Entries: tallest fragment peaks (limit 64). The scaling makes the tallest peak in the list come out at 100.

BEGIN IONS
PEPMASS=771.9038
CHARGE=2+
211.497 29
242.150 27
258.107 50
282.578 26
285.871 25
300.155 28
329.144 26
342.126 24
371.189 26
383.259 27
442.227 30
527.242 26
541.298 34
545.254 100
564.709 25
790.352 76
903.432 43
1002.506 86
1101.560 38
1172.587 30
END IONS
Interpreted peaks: 545.254 [y5+], 790.352 [y8+ +GST], 903.432 [y9+ +L], 1002.506 [y10+ +V], 1101.560 [y11+ +V], 300.155 [b3+ +LGE], 371.189 [b4+ +A], 442.227 [b5+ +A], 541.298 [b6+ +V], 527.242 [y5-H2O+], 242.150 [int(AAV)], 258.107 [int(GEA)], 329.144 [int(GEAA)], 342.126 [int(PED)], 383.259 [int(AVVL)]
Sequence: LGEAAVVLGSTPEDGK
Posterior probability: 90%
Mods: none; Calculated mass: 1541.7937 Da; Error: -0.4 ppm; Share of listed intensity explained: 83%; Backbone bonds with an ion: 7 of 15; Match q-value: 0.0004; From protein: Alanine--tRNA ligase (alaS, B1XP68); Order taken from the database: L1-E3, G9-T11, P12-K16

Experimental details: The study's record names Synechococcus sp. and Picosynechococcus sp. PCC 7002. Sample details: strain: PCC 7002; material: cells; medium: A+ medium, 37 °C, continuous light; treatment: biotin-phenol 2.5 mM 30 min then H2O2 10 mM 1 min (APEX2 labelling); extract: streptavidin enrichment of biotinylated proteins, on-bead trypsin digest. Digest: trypsin. MS used: Q Exactive HF-X. Note that fragments of known charge are reported as if singly charged.